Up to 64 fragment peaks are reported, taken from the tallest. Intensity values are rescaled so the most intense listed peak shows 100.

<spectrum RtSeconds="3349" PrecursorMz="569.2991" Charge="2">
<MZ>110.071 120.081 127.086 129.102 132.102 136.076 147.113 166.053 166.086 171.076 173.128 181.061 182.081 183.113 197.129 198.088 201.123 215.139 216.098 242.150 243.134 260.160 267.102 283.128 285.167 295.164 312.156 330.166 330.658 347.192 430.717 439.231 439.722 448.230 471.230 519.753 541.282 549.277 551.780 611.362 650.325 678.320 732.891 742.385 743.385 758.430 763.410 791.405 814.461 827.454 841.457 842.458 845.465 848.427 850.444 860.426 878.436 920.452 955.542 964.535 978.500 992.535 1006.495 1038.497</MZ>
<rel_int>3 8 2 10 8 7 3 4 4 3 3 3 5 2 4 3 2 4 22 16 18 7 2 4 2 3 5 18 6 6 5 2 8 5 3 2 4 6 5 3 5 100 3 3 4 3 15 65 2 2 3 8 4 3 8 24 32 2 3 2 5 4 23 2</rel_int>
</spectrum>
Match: RQYTEISQL - 0.99
Molecular formula: C49H80N14O17
Precursor mass error: +0.9 ppm
Bonds covered: 7 of 8
From protein: FERM domain-containing protein 4B (FRMD4B, Q9Y2L6)
Precursor neutral mass: 1136.584 Da
Stretches of unproven order: R1-Q2
Ion assignments: {"132.10": "y1", "136.08": "imm. Y", "173.13": "int(IS-CO)", "183.11": "int(IS-H2O)", "198.09": "int(SQ-H2O)", "201.12": "int(IS)", "216.10": "int(SQ)", "242.15": "y2-H2O", "243.13": "y2-NH3", "260.16": "y2", "285.17": "b2", "330.17": "y3-NH3", "330.66": "b5-H2O²⁺", "347.19": "y3", "430.72": "b7-H2O²⁺", "439.72": "b7²⁺", "448.23": "b3", "549.28": "b4", "650.33": "a5", "678.32": "b5", "763.41": "a6", "791.41": "b6", "850.44": "a7", "860.43": "b7-H2O", "878.44": "b7", "978.50": "a8", "1006.50": "b8"}
Probable second peptide in the scan: RVLQNFSFK [z=2] - y1 147.11, b5 611.36, b6 758.43, b7 845.47, b8 992.54

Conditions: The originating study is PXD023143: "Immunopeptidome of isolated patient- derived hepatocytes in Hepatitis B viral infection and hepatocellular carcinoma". The origin of the sample is Homo sapiens. Sample conditions: extract: HLA-I bound peptides (immunoprecipitation). The peptides under study were measured in the absence of a protease digestion step. Spectra from Orbitrap Fusion Lumos, fragmentation method HCD.